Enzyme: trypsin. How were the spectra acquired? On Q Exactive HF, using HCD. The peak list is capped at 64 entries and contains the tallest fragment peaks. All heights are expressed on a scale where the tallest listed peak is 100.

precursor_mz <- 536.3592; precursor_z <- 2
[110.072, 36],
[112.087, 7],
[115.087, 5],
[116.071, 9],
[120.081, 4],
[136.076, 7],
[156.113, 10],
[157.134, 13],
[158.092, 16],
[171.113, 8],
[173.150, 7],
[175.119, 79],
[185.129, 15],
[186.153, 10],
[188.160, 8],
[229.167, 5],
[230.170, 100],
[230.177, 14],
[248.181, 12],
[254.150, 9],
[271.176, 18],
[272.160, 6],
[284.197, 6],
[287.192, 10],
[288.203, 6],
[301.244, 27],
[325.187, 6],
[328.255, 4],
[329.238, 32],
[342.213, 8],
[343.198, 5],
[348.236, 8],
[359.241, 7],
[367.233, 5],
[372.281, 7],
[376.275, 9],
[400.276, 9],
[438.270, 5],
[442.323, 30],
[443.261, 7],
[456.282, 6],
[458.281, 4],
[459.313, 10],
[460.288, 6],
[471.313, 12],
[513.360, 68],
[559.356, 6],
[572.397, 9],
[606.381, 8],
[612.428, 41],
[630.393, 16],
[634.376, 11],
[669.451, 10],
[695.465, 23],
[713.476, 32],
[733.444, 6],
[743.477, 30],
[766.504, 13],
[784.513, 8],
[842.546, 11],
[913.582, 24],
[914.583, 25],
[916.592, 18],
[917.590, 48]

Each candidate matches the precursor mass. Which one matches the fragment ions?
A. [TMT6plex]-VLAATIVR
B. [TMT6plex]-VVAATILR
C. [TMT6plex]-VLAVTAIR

C. b and y ion matches: 7 for A, 6 for B and 13 for C.

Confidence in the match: very strong
Peaks accounted for: 230.170 (tag ion) | 175.119 (y1) | 513.360 (b3) | 612.428 (b4) | 713.476 (b5) | 329.238 (b1) | 442.323 (b2) | 743.477 (y7) | 301.244 (a1) | 695.465 (b5-H2O) | 271.176 (y2-NH3) | 158.092 (y1-NH3) | 630.393 (y6) | 185.129 (int. LA) | 157.134 (int. LA-CO) | 766.504 (b6-H2O) | 254.150 (int. AVT-H2O) | 171.113 (int. AV) | 784.513 (b6) | 342.213 (y3-NH3) | 359.241 (y3) | 112.087 (R-NH3 immonium) | 443.261 (y4-NH3) | 460.288 (y4) | 284.197 (int. LAV) | 559.356 (y5) | 272.160 (int. AVT) | 288.203 (y2) | 343.198 (int. AVTA)